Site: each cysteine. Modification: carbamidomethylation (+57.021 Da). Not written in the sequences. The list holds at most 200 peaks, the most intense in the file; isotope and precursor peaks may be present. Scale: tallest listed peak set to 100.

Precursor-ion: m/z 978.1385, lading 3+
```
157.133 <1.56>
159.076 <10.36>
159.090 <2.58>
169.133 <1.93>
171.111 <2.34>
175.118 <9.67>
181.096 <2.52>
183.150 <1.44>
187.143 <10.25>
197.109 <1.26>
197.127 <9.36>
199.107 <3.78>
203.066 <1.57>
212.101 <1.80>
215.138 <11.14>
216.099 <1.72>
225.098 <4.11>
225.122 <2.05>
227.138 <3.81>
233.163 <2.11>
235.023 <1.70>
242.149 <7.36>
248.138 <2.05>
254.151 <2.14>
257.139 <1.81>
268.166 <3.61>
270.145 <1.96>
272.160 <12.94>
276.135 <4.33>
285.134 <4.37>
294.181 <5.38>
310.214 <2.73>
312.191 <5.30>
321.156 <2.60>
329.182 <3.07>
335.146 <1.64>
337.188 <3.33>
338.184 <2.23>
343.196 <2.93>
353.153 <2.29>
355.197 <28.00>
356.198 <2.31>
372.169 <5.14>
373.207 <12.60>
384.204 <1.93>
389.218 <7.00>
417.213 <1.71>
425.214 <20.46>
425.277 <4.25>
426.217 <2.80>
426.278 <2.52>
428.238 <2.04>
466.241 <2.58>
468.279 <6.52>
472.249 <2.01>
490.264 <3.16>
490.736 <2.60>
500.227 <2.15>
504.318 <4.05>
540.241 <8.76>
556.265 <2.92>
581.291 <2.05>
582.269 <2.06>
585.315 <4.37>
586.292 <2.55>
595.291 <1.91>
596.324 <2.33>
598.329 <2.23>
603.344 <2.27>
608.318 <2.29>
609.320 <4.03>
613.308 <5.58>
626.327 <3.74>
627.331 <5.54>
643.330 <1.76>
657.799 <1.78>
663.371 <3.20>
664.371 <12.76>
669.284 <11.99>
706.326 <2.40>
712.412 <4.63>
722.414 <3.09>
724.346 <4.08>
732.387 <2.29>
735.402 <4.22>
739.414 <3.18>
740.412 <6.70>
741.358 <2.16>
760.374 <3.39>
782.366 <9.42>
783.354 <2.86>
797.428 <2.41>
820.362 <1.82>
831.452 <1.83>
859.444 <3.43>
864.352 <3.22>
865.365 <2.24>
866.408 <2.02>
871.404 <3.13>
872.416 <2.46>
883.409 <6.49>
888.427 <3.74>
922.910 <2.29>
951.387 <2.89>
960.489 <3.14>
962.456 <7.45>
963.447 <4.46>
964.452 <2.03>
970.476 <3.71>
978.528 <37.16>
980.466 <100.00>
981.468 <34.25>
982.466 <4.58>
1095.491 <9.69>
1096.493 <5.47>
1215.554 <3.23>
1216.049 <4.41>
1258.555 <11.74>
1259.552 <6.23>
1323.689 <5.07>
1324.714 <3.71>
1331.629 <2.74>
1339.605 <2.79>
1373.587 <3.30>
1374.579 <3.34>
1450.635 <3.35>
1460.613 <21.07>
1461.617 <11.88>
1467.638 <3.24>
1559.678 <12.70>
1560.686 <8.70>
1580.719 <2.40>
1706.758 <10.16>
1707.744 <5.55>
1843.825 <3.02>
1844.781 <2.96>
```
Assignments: b2 (159.08); internal PT-CO (171.11); y1 (175.12); internal PT-H2O (181.10); internal LT-CO (187.14); internal LT-H2O (197.13); internal PT (199.11); internal SD (203.07); internal LT (215.14); internal QS (216.10); internal SH (225.10); internal IQ (242.15); internal QF-CO (248.14); b3-H2O (254.15); internal HF-CO (257.14); b3 (272.16); internal QF (276.14); internal HF (285.13); internal PTI-H2O (294.18); internal PTI (312.19); y2-NH3 (321.16); internal IQS (329.18); y5(2+) (335.15); y2 (338.18); internal TIQ (343.20); internal QSH (353.15); b4-H2O (355.20); b4-H2O isotope (356.20); b4 (373.21); internal HFV (384.20); internal IQF (389.22); y3 (425.21); y3 isotope (426.22); internal IQSH (466.24); b5-H2O (468.28); internal TIQF (490.26); y8(2+) (490.74); internal QSHF (500.23); y4 (540.24); y5 (669.28); y6 (782.37); y7 (883.41); y8-H2O (962.46); y8 (980.47); y8 isotope (981.47); y8 2nd isotope (982.47); y9 (1095.49); y9 isotope (1096.49); y20-NH3(2+) (1215.55); y20-NH3(2+) isotope (1216.05); y10 (1258.56); y10 isotope (1259.55); y11 (1373.59); y11 isotope (1374.58); y12 (1460.61); y12 isotope (1461.62); y13 (1559.68); y13 isotope (1560.69); y14 (1706.76)
Peptide: SALTIQFIQSHFVSDYDPTIEDSYR (almost certain)
PTMs: none; Theoretical neutral mass: 2931.3927 Da; Mass error: +0.3 ppm; Matched intensity: 65%; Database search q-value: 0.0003; Observed mass: 2931.394 Da

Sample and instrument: The sample: organism: Dichocoenia stokesii; material: coral nubbin (tissue with skeleton). Protein cleavage by trypsin. Note that the instrument was Orbitrap Fusion Lumos.